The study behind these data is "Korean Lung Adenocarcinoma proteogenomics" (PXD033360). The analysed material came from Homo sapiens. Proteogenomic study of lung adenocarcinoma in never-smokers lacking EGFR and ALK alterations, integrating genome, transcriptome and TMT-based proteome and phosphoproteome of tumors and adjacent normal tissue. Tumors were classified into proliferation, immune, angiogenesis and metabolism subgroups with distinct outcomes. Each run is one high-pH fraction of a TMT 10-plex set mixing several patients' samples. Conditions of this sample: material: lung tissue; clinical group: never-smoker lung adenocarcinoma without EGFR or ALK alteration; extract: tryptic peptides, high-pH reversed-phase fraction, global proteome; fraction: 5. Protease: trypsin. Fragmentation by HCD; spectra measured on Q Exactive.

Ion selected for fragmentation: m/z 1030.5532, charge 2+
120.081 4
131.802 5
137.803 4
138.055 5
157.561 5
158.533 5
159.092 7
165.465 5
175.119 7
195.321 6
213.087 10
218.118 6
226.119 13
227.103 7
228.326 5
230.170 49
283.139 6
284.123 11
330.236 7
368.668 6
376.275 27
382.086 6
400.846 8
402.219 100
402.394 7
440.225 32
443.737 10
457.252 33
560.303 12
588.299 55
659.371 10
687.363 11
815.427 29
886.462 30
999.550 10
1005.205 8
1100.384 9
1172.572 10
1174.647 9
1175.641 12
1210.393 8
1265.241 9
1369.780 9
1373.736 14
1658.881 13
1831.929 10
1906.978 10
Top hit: [+229.1629]-GDWVQAIC[+57.0215]LLAFPGQR (99%)
Modifications: a TMT 6/10/11-plex tag on the N-terminus and carbamidomethylation on C8 | Monoisotopic mass: 2059.0876 Da | Bond coverage: 8 of 15 | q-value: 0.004
Annotated peaks:
120.081 4 imm. F
131.802 5 unassigned
137.803 4 unassigned
138.055 5 unassigned
157.561 5 unassigned
158.533 5 unassigned
159.092 7 imm. W
165.465 5 unassigned
175.119 7 y(1)
195.321 6 unassigned
213.087 10 unassigned
218.118 6 unassigned
226.119 13 unassigned
227.103 7 unassigned
228.326 5 unassigned
230.170 49 intact tag
283.139 6 int. PGQ
284.123 11 unassigned
330.236 7 unassigned
368.668 6 unassigned
376.275 27 unassigned
382.086 6 unassigned
400.846 8 unassigned
402.219 100 b(2)
402.394 7 unassigned
440.225 32 y(4)-NH3
443.737 10 unassigned
457.252 33 y(4)
560.303 12 a(3)
588.299 55 b(3)
659.371 10 a(4)
687.363 11 b(4)
815.427 29 b(5)
886.462 30 b(6)
999.550 10 b(7)
1005.205 8 unassigned
1100.384 9 unassigned
1172.572 10 unassigned
1174.647 9 y(10)
1175.641 12 y(10) 13C
1210.393 8 unassigned
1265.241 9 unassigned
1369.780 9 unassigned
1373.736 14 y(12)
1658.881 13 y(14)
1831.929 10 unassigned
1906.978 10 unassigned